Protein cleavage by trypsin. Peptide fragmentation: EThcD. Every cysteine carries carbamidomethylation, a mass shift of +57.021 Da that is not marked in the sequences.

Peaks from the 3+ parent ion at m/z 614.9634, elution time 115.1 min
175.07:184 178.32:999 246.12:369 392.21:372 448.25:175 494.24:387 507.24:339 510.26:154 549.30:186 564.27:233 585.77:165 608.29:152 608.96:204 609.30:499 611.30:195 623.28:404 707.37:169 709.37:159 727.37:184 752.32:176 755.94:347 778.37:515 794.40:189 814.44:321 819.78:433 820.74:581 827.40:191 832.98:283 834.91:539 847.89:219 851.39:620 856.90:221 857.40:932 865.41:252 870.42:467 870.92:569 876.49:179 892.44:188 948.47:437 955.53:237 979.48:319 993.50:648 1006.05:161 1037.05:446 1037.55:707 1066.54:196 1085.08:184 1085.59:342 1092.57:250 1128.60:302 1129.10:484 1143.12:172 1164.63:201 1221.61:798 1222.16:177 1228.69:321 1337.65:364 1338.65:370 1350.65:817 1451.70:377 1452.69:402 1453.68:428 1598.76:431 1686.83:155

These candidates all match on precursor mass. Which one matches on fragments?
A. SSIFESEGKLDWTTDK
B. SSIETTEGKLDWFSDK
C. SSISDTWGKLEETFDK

Option C, SSISDTWGKLEETFDK.

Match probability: 99%
Assignments: y_4+ 510.26, y_9+ 1066.54, y_13++ 778.37, y_14++ 834.91, z_2+ 246.12, z_4+ 494.24, z_5+ 623.28, z_6+ 752.32, z_7+ 865.41, z_8+ 993.50, z_11+ 1337.65, z_12+ 1452.69, z_15++ 870.42, b_2+ 175.07, c_4+ 392.21, c_5+ 507.24, c_6+ 608.29, c_8+ 851.39, c_9+ 979.48, c_10+ 1092.57, c_11+ 1221.61, c_11++ 611.30, c_12+ 1350.65, c_13+ 1451.70, c_14+ 1598.76, c_15++ 857.40, z_11+H+ 1338.65, z_12+H+ 1453.68, prec-H2O+++ 608.96, z_15++ iso1 870.92